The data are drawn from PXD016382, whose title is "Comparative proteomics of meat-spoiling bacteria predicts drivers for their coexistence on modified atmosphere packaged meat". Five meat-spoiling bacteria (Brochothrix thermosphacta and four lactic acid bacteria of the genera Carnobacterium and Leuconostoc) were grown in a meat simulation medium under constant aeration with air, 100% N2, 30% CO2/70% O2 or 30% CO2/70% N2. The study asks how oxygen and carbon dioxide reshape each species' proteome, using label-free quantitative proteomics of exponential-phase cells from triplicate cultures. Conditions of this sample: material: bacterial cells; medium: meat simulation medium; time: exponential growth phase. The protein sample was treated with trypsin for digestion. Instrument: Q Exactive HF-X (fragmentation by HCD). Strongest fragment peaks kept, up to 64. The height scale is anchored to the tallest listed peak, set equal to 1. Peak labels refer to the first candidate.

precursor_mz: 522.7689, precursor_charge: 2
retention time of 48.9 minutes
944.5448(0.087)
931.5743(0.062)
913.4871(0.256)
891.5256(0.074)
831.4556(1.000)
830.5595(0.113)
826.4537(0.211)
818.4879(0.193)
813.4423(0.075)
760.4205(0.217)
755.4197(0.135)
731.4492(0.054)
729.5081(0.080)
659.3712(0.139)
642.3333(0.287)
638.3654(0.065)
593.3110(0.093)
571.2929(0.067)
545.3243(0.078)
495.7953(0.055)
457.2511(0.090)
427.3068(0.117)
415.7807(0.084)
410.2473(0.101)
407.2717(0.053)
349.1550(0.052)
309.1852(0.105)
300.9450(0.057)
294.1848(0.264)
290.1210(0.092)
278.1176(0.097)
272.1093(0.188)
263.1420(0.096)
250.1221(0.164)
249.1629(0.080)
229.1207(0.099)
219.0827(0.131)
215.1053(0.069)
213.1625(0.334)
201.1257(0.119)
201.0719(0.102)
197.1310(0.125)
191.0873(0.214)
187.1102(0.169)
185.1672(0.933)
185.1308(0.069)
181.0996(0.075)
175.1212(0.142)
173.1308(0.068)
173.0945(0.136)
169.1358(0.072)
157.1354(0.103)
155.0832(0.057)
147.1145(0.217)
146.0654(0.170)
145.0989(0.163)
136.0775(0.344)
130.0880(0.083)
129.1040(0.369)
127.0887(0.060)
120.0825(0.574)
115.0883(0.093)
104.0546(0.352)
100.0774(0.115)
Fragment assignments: 104.05 -> imm(M) | 120.08 -> imm(F) | 129.10 -> y1-18 | 130.09 -> y1-17 | 136.08 -> imm(Y) | 147.11 -> y1 | 191.09 -> a2 | 201.07 -> b2-18 | 219.08 -> b2 | 272.11 -> b3-18 | 290.12 -> b3 | 294.18 -> y2 | 349.16 -> int(ANY) | 457.25 -> y3 | 571.29 -> y4 | 642.33 -> y5 | 755.42 -> y6 | 826.45 -> y7 | 913.49 -> y8
Leading candidate: MSAIANYFK
Confidence: 99%
PTMs: none
Elemental formula: C48H73N11O13S
Theoretical neutral mass: 1043.5110 Da
Error: +11.7 ppm
Matched intensity: 38%
Cleavages seen: 8 of 8
Likely co-fragmented peptide: VIATNWLAR (2+, m/z 522.31): 175.12 -> y1 | 213.16 -> b2 | 545.32 -> y4 | 659.37 -> y5 | 760.42 -> y6 | 831.46 -> y7 | 944.54 -> y8